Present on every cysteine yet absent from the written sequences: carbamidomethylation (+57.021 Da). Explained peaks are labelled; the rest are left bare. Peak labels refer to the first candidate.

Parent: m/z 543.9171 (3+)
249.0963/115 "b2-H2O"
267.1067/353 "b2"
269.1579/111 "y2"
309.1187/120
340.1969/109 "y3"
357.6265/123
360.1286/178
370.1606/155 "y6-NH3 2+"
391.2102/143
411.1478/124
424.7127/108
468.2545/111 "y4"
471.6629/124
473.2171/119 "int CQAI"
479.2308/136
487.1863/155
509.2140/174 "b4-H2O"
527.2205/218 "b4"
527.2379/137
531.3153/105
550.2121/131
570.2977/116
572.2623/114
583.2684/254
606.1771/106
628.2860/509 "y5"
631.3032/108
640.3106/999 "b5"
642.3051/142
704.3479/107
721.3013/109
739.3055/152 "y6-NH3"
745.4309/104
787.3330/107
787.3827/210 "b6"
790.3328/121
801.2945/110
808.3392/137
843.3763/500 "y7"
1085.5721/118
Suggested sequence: EHPYLFSQCQAIH
Estimated confidence: 0.99
PTMs: only the fixed ones; Theoretical neutral mass: 1628.7406 Da; Precursor mass error: -6.8 ppm; Matched intensity: 53%; Bonds covered: 8 of 12; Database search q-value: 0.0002; From protein: Leukotriene A-4 hydrolase (LTA4H, P09960); Protein positions: 128-140; Organism: Homo sapiens; Neutral mass: 1628.729 Da; Specificity: one end was not made by the enzyme; Residues the ladder does not order: E1-H2, P3-Y4, S7-Q8, I12-H13

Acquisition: The analysed material came from Homo sapiens. Conditions of this sample: material: esophagogastric junction tissue. The peptides result from digestion with trypsin. Instrument | autoflex.